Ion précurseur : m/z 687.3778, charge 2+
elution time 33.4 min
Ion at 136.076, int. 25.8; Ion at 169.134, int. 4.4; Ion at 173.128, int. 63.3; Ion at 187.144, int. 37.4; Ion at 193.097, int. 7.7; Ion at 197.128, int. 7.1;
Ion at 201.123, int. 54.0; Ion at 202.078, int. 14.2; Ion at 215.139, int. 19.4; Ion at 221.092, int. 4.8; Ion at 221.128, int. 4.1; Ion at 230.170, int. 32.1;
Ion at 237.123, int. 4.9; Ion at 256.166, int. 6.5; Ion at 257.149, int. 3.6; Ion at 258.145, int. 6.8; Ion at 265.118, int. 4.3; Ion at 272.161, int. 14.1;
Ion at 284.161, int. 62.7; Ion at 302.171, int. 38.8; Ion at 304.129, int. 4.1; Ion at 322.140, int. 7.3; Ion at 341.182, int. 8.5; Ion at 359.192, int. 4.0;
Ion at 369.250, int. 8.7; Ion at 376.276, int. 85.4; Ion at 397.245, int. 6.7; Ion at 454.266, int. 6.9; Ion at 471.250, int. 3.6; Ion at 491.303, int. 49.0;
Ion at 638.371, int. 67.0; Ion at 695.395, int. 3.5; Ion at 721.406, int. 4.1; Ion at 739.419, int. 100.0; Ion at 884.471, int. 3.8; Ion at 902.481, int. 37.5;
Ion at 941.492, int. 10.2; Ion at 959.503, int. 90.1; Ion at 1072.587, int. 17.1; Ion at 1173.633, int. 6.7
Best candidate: SLTLGYTFDK[TMT6plex], 99%
Elemental formula: C61[13C]4H101N12[15N]O19 | Monoisotopic mass: 1372.7441 Da | Mass error: -2.2 ppm | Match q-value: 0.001 | Neutral mass: 1372.741 Da | Order not fixed by the main ion series: S1-L2
Interpreted peaks: immonium Y at 136.076 | a2 at 173.128 | internal-LT-CO at 187.144 | internal-GY-CO at 193.097 | internal-LT-H2O at 197.128 | b2 at 201.123 | internal-LT at 215.139 | internal-GY at 221.092 | intact tag at 230.170 | internal-YT-CO at 237.123 | internal-YT at 265.118 | internal-TLG at 272.161 | b3-H2O at 284.161 | b3 at 302.171 | internal-GYT-H2O at 304.129 | internal-GYT at 322.140 | y1 at 376.276 | b4-H2O at 397.245 | b5-H2O at 454.266 | y6-H2O(2+) at 471.250 | y2 at 491.303 | y3 at 638.371 | y4-H2O at 721.406 | y4 at 739.419 | y5-H2O at 884.471 | y5 at 902.481 | y6-H2O at 941.492 | y6 at 959.503 | y7 at 1072.587 | y8 at 1173.633

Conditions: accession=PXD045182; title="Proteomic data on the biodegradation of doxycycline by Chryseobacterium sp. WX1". Organism(s): Chryseobacterium sp. P567. Experimental condition: strain: WX1; material: cells; time: 24 h; medium: doxycycline degradation medium. Digestion was done with trypsin. Precursors were fragmented using HCD; instrument: Orbitrap Exploris 480.